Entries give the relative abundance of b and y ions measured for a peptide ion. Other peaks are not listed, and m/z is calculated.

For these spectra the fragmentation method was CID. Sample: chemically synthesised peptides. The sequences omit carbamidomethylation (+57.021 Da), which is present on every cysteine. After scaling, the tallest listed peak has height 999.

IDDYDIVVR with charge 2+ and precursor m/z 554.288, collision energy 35
(175.119 52) [y1+]
(229.118 223) [b2+]
(274.187 151) [y2+]
(301.187 1) [y5++]
(344.145 186) [b3+]
(373.256 366) [y3+]
(382.719 2) [y6++]
(440.232 12) [y7++]
(486.340 231) [y4+]
(497.746 11) [y8++]
(507.209 108) [b4+]
(601.367 528) [y5+]
(622.235 152) [b5+]
(735.320 141) [b6+]
(764.430 301) [y6+]
(834.388 96) [b7+]
(879.457 999) [y7+]
(933.456 83) [b8+]
(994.484 342) [y8+]

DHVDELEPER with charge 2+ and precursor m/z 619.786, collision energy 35
(175.119 11) [y1+]
(253.093 630) [b2+]
(298.619 24) [b5++]
(304.162 22) [y2+]
(322.174 8) [y5++]
(352.162 397) [b3+]
(355.161 11) [b6++]
(401.214 619) [y3+]
(419.682 26) [b7++]
(444.209 21) [y7++]
(467.188 162) [b4+]
(468.209 51) [b8++]
(530.257 416) [y4+]
(532.730 29) [b9++]
(562.273 464) [y9++]
(596.231 249) [b5+]
(643.341 263) [y5+]
(709.315 246) [b6+]
(772.384 259) [y6+]
(838.358 498) [b7+]
(887.411 999) [y7+]
(935.411 12) [b8+]
(986.479 803) [y8+]
(1064.453 57) [b9+]
(1123.538 1) [y9+]

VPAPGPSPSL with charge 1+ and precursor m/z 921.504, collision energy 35
(268.166 1) [b3+]
(316.187 54) [y3+]
(365.218 2) [b4+]
(403.219 6) [y4+]
(422.240 8) [b5+]
(500.271 65) [y5+]
(519.293 2) [b6+]
(557.293 33) [y6+]
(606.325 45) [b7+]
(654.346 999) [y7+]
(703.377 4) [b8+]
(725.383 221) [y8+]
(790.409 37) [b9+]
(822.436 73) [y9+]

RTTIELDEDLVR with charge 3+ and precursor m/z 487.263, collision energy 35
(175.119 189) [y1+]
(180.106 1) [b3++]
(194.139 6) [y3++]
(236.648 17) [b4++]
(251.653 11) [y4++]
(258.156 23) [b2+]
(274.187 342) [y2+]
(301.169 155) [b5++]
(316.174 115) [y5++]
(357.711 624) [b6++]
(359.204 85) [b3+]
(373.688 286) [y6++]
(387.271 258) [y3+]
(415.224 16) [b7++]
(430.230 519) [y7++]
(472.288 243) [b4+]
(479.746 15) [b8++]
(494.751 38) [y8++]
(502.298 622) [y4+]
(537.259 389) [b9++]
(551.293 13) [y9++]
(593.801 358) [b10++]
(601.330 999) [b5+]
(631.341 501) [y5+]
(643.335 365) [b11++]
(652.341 18) [y11++]
(714.414 313) [b6+]
(746.368 540) [y6+]
(829.441 135) [b7+]
(859.452 118) [y7+]
(958.484 7) [b8+]
(988.495 12) [y8+]
(1073.511 37) [b9+]
(1186.595 18) [b10+]

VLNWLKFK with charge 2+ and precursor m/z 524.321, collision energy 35
(147.113 2) [y1+]
(213.160 164) [b2+]
(268.184 2) [y4++]
(294.181 173) [y2+]
(327.203 104) [b3+]
(361.223 14) [y5++]
(377.734 7) [b6++]
(418.245 456) [y6++]
(422.276 134) [y3+]
(451.268 9) [b7++]
(474.787 487) [y7++]
(513.282 96) [b4+]
(535.360 235) [y4+]
(626.366 80) [b5+]
(721.440 323) [y5+]
(754.461 18) [b6+]
(835.482 999) [y6+]
(901.529 109) [b7+]
(948.567 67) [y7+]

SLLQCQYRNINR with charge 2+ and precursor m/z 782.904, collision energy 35
(289.162 253) [y2+]
(314.207 193) [b3+]
(402.246 182) [y3+]
(418.230 31) [y6++]
(442.266 100) [b4+]
(482.260 174) [y7++]
(516.289 862) [y4+]
(525.263 80) [b8++]
(562.275 209) [y8++]
(582.285 105) [b9++]
(602.297 194) [b5+]
(626.304 244) [y9++]
(672.390 86) [y5+]
(682.846 378) [y10++]
(695.848 62) [b11++]
(730.355 159) [b6+]
(739.388 309) [y11++]
(835.453 106) [y6+]
(893.419 77) [b7+]
(963.512 113) [y7+]
(1049.520 466) [b8+]
(1123.542 79) [y8+]
(1163.563 265) [b9+]
(1251.601 22) [y9+]
(1276.647 386) [b10+]
(1364.685 59) [y10+]
(1390.690 999) [b11+]

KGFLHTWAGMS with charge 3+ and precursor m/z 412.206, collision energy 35
(167.100 1) [b3++]
(186.124 1) [b2+]
(237.090 7) [y2+]
(292.171 29) [b5++]
(294.112 2) [y3+]
(333.192 2) [b3+]
(342.695 11) [b6++]
(365.149 3) [y4+]
(395.171 143) [y7++]
(435.735 7) [b7++]
(446.276 7) [b4+]
(451.713 1) [y8++]
(471.253 15) [b8++]
(499.764 125) [b9++]
(525.247 2) [y9++]
(551.228 63) [y5+]
(565.284 999) [b10++]
(583.335 37) [b5+]
(652.276 1) [y6+]
(684.383 1) [b6+]
(789.335 1) [y7+]
(870.462 2) [b7+]
(902.419 1) [y8+]
(941.499 1) [b8+]
(998.521 1) [b9+]

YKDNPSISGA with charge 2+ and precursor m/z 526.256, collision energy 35
(147.076 1) [y2+]
(234.108 415) [y3+]
(292.166 131) [b2+]
(309.648 3) [b5++]
(347.193 102) [y4+]
(353.164 5) [b6++]
(407.193 82) [b3+]
(409.706 18) [b7++]
(434.225 99) [y5+]
(444.725 49) [y9++]
(453.222 102) [b8++]
(481.733 181) [b9++]
(521.235 9) [b4+]
(531.277 248) [y6+]
(618.288 141) [b5+]
(645.320 39) [y7+]
(705.320 167) [b6+]
(760.347 134) [y8+]
(818.404 999) [b7+]
(888.442 61) [y9+]
(905.436 310) [b8+]
(962.458 36) [b9+]

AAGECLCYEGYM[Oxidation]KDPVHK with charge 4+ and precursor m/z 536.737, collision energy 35
(160.769 1) [y4+++]
(192.124 1) [y3++]
(199.111 6) [y5+++]
(200.103 13) [b3+]
(240.650 52) [y4++]
(241.810 10) [y6+++]
(284.172 15) [y2+]
(290.822 6) [y7+++]
(298.164 5) [y5++]
(329.146 49) [b4+]
(345.176 11) [y8+++]
(362.211 14) [y6++]
(364.183 8) [y9+++]
(383.240 15) [y3+]
(407.197 41) [y10+++]
(461.552 150) [y11+++]
(480.293 139) [y4+]
(489.176 175) [b5+]
(514.895 284) [y12+++]
(517.260 46) [y8++]
(545.771 200) [y9++]
(552.590 58) [y13+++]
(595.320 24) [y5+]
(602.260 201) [b6+]
(605.934 388) [y14+++]
(610.292 349) [y10++]
(648.948 80) [y15+++]
(666.611 25) [b17+++]
(691.634 999) [y17+++]
(691.824 999) [y11++]
(723.415 21) [y6+]
(762.291 163) [b7+]
(771.839 778) [y12++]
(775.310 4) [b13++]
(828.381 167) [y13++]
(832.823 102) [b14++]
(870.450 5) [y7+]
(881.349 2) [b15++]
(908.397 192) [y14++]
(925.354 27) [b8+]
(999.413 1) [b17++]
(1036.947 1) [y17++]
(1054.397 4) [b9+]
(1111.418 1) [b10+]

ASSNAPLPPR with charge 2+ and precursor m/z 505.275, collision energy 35
(159.076 7) [b2+]
(175.119 16) [y1+]
(246.108 3) [b3+]
(272.172 24) [y2+]
(290.184 44) [y5++]
(325.703 12) [y6++]
(360.151 32) [b4+]
(369.224 602) [y3+]
(382.724 12) [y7++]
(426.240 64) [y8++]
(431.188 410) [b5+]
(469.756 26) [y9++]
(482.309 28) [y4+]
(528.241 8) [b6+]
(579.361 999) [y5+]
(641.325 256) [b7+]
(650.398 78) [y6+]
(738.378 12) [b8+]
(764.441 26) [y7+]
(835.431 7) [b9+]
(851.473 30) [y8+]
(938.505 1) [y9+]

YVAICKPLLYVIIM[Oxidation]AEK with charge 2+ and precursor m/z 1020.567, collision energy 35
(334.176 63) [b3+]
(347.193 14) [y3+]
(447.260 35) [b4+]
(473.265 21) [b8++]
(494.228 85) [y4+]
(529.807 2) [b9++]
(548.310 1) [y9++]
(604.852 2) [y10++]
(607.291 128) [b5+]
(607.312 128) [y5+]
(611.339 11) [b10++]
(653.378 10) [y11++]
(660.873 23) [b11++]
(717.415 30) [b12++]
(717.425 30) [y12++]
(720.396 75) [y6+]
(735.386 84) [b6+]
(773.957 19) [b13++]
(797.441 123) [y13++]
(819.464 66) [y7+]
(832.439 18) [b7+]
(847.475 18) [b14++]
(853.983 136) [y14++]
(882.993 28) [b15++]
(889.501 303) [y15++]
(939.036 27) [y16++]
(945.523 60) [b8+]
(982.528 138) [y8+]
(1058.607 96) [b9+]
(1095.612 65) [y9+]
(1208.696 31) [y10+]
(1221.670 52) [b10+]
(1305.749 999) [y11+]
(1320.738 77) [b11+]
(1433.823 258) [b12+]
(1433.844 258) [y12+]
(1546.907 80) [b13+]
(1593.874 214) [y13+]
(1693.942 19) [b14+]
(1706.958 12) [y14+]
(1764.979 15) [b15+]
(1777.995 17) [y15+]
(1894.022 10) [b16+]

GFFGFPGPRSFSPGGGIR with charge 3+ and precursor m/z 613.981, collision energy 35
(173.116 1) [y3++]
(175.119 2) [y1+]
(205.097 59) [b2+]
(230.137 3) [y5++]
(278.664 73) [y6++]
(288.203 7) [y2+]
(322.180 21) [y7++]
(345.224 4) [y3+]
(352.166 66) [b3+]
(395.714 1) [y8++]
(402.246 8) [y4+]
(409.187 47) [b4+]
(439.230 2) [y9++]
(459.267 25) [y5+]
(482.245 9) [b9++]
(517.281 8) [y10++]
(556.255 402) [b5+]
(556.320 402) [y6+]
(565.807 33) [y11++]
(594.318 70) [y12++]
(599.296 58) [b11++]
(642.812 677) [b12++]
(642.844 677) [y13++]
(643.352 999) [y7+]
(653.308 33) [b6+]
(691.338 18) [b13++]
(710.330 12) [b7+]
(716.378 149) [y14++]
(744.889 629) [y15++]
(748.359 6) [b15++]
(776.870 8) [b16++]
(790.421 15) [y8+]
(807.382 35) [b8+]
(818.423 853) [y16++]
(877.453 9) [y9+]
(963.484 3) [b9+]
(1033.554 1) [y10+]
(1050.516 4) [b10+]
(1130.607 3) [y11+]
(1187.628 1) [y12+]
(1197.584 6) [b11+]
(1284.616 6) [b12+]
(1284.681 6) [y13+]

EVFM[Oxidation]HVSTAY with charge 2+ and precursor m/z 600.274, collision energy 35
(182.081 363) [y1+]
(229.118 61) [b2+]
(253.118 234) [y2+]
(339.166 4) [y6++]
(354.166 151) [y3+]
(376.187 14) [b3+]
(380.178 17) [b6++]
(441.198 115) [y4+]
(474.218 80) [b8++]
(486.218 458) [y8++]
(509.737 999) [b9++]
(523.222 23) [b4+]
(535.752 14) [y9++]
(540.266 60) [y5+]
(660.281 29) [b5+]
(677.325 64) [y6+]
(759.349 183) [b6+]
(824.361 70) [y7+]
(846.381 246) [b7+]
(947.429 195) [b8+]
(971.429 247) [y8+]
(1018.466 529) [b9+]

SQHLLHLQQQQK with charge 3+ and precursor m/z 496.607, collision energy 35
(147.113 7) [y1+]
(177.082 1) [b3++]
(202.119 3) [y3++]
(216.098 72) [b2+]
(266.148 2) [y4++]
(275.171 9) [y2+]
(290.166 3) [b5++]
(330.177 10) [y5++]
(353.157 34) [b3+]
(358.696 59) [b6++]
(386.719 37) [y6++]
(403.230 15) [y3+]
(415.238 53) [b7++]
(455.249 74) [y7++]
(466.241 38) [b4+]
(479.267 516) [b8++]
(511.791 81) [y8++]
(531.289 39) [y4+]
(543.296 36) [b9++]
(568.333 102) [y9++]
(579.325 22) [b5+]
(607.325 52) [b10++]
(636.862 999) [y10++]
(659.347 59) [y5+]
(671.355 75) [b11++]
(700.891 7) [y11++]
(716.384 43) [b6+]
(772.431 51) [y6+]
(829.468 10) [b7+]
(909.490 10) [y7+]
(957.526 9) [b8+]
(1022.574 24) [y8+]
(1085.585 4) [b9+]
(1135.658 2) [y9+]
(1213.644 2) [b10+]